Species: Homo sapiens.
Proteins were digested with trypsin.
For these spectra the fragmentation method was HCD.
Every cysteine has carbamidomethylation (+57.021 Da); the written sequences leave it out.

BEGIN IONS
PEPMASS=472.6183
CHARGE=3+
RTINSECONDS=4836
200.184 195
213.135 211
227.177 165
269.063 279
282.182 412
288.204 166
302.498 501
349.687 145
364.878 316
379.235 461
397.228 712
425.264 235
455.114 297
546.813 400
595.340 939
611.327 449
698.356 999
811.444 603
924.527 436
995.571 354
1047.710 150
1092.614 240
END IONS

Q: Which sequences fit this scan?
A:
1. LIPPALISGEHLR: very strong

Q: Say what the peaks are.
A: 288.204 [y2]; 425.264 [y3]; 213.135 [y3(2+)]; 611.327 [y5]; 698.356 [y6]; 349.687 [y6(2+)]; 811.444 [y7]; 924.527 [y8]; 995.571 [y9]; 1092.614 [y10]; 546.813 [y10(2+)]; 364.878 [y10(3+)]; 595.340 [y11(2+)]; 397.228 [y11(3+)]; 227.177 [b2]; 282.182 [internal PAL]; 379.235 [internal IPPA]